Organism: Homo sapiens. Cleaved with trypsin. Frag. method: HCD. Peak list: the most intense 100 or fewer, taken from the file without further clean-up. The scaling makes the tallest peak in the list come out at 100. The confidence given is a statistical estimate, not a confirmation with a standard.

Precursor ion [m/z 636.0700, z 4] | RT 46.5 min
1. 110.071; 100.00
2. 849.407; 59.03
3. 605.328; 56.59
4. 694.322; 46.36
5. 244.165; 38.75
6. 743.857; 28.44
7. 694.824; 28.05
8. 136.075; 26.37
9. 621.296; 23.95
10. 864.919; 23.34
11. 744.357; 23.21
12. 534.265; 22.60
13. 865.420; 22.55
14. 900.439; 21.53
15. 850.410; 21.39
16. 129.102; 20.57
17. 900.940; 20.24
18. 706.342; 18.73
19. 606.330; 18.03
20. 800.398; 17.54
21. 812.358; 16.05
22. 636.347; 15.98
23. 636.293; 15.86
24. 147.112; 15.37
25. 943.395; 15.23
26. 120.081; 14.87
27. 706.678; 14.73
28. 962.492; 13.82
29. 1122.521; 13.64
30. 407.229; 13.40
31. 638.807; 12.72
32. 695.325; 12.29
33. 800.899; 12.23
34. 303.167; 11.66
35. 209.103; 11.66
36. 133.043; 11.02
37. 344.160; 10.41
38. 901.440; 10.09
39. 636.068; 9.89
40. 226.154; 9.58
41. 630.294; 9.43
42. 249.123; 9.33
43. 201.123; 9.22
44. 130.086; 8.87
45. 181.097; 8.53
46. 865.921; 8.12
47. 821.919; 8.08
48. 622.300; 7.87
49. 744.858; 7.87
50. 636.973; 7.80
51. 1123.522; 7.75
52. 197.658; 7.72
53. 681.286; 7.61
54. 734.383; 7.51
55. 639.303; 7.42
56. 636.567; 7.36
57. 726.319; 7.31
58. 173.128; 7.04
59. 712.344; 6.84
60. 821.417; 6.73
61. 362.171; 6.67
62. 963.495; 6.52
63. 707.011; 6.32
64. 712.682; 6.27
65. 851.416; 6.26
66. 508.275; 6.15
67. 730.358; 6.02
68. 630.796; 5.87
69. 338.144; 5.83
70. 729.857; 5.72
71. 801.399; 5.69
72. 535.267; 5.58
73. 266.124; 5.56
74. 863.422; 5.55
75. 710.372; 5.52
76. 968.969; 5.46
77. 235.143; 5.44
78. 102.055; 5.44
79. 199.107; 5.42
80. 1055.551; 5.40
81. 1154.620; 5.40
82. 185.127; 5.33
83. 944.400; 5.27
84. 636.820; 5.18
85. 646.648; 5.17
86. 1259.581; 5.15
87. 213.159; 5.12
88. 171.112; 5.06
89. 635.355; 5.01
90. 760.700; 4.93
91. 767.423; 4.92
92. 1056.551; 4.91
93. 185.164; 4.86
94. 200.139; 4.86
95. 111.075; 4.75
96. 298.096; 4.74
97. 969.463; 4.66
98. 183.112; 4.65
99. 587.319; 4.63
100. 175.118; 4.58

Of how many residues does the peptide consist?
The peptide is 21 residues long.

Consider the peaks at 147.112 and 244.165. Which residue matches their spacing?
The distance between the peaks is 97.053, which fits the residue mass of proline (P), 97.053.

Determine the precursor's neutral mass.
With 1.00728 as the proton mass, (m/z − 1.00728) × 4 = 2540.251 Da.

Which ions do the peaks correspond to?
147.112 y1 +K | 244.165 y2 +P | 407.229 y3 +Y | 508.275 y4 +T | 605.328 y5 +P | 303.167 y5^2 | 1055.551 y9 | 1154.620 y10 +V | 710.372 y12^2 +HQ | 534.265 b4 | 621.296 b5 +S | 734.383 b6 +I | 849.407 b7 +D | 962.492 b8 +I | 1122.521 b9 +C[Carbamidomethyl] | 1259.581 b10 +H | 630.294 b10^2 | 694.322 b11^2 +Q | 743.857 b12^2 +V | 800.398 b13^2 +L | 864.919 b14^2 +E | 900.439 b15^2 +A | 968.969 b16^2 +H | 712.344 b18^3 +PT | 129.102 y1-H2O | 130.086 y1-NH3 | 226.154 y2-H2O | 587.319 y5-H2O | 821.417 a7 | 636.068 precursor^4 | 171.112 internal PT-CO | 173.128 internal SI-CO | 181.097 internal PT-H2O | 183.112 internal SI-H2O | 185.164 internal VL-CO | 199.107 internal PT | 201.123 internal SI | 209.103 internal AH | 213.159 internal VL | 266.124 internal HQ | 298.096 internal C[Carbamidomethyl]H | 338.144 internal EAH | 344.160 internal PTY-H2O | 362.171 internal PTY | 102.055 immonium E | 110.071 immonium H | 133.043 immonium C(cam) | 136.075 immonium Y | 111.075 immonium H 13C | 535.267 b4 13C | 606.330 y5 13C | 622.300 b5 13C | 630.796 b10^2 13C | 694.824 b11^2 13C | 695.325 b11^2 13C2 | 712.682 b18^3 13C | 744.357 b12^2 13C | 744.858 b12^2 13C2 | 800.899 b13^2 13C | 801.399 b13^2 13C2 | 850.410 b7 13C | 851.416 b7 13C2 | 865.420 b14^2 13C | 865.921 b14^2 13C2 | 900.940 b15^2 13C | 901.440 b15^2 13C2 | 963.495 b8 13C | 969.463 b16^2 13C | 1056.551 y9 13C | 1123.522 b9 13C

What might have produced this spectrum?
1) RYVDSIDIC[Carbamidomethyl]HQVLEAHPTYPK	0.99

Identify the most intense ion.
m/z 110.071 is due to immonium H, that is, the immonium ion of histidine.

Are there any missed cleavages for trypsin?
1 missed: after R1.